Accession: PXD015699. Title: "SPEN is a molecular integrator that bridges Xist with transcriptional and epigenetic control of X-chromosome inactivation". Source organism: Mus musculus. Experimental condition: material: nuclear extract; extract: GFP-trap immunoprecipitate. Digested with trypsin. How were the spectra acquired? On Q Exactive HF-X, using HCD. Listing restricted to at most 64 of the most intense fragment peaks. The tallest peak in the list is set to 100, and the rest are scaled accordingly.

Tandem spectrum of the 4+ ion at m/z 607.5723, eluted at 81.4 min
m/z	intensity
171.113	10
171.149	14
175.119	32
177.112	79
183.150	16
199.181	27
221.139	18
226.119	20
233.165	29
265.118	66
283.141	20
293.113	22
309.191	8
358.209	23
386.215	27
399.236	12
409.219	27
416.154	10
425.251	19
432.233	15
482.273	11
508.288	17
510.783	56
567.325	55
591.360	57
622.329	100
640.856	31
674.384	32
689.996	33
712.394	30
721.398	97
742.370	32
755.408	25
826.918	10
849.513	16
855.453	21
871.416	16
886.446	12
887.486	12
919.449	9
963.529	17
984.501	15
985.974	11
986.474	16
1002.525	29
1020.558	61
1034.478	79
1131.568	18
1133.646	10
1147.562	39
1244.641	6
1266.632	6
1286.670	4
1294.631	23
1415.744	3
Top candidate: YEDLRLEDLFIGNKVNVFSR
Estimated probability: 0.99
Modified residues: none
Formula: C110H171N29O33
Monoisotopic mass: 2426.2594 Da
Precursor error: +0.3 ppm
Bond coverage: 14 of 19
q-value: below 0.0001
Protein: Nucleoside diphosphate kinase homolog 7 (Nme7, Q9QXL8)
Residues: 71-90
Observed mass: 2426.260 Da
Fragment ions:
y5: 622.329
y6: 721.398
b8: 1034.478
a2: 265.118
y9: 1020.558
y9^2+: 510.783
y10^2+: 567.325
b9: 1147.562
y1: 175.119
y11^2+: 640.856
y18^3+: 712.394
y3: 409.219
y19^3+: 755.408
b10: 1294.631
b2: 293.113
y7^2+: 425.251
y8: 963.529
y4: 508.288
int RLE: 399.236
y8^2+: 482.273
y10: 1133.646
int IG: 171.113
b7: 919.449
a10: 1266.632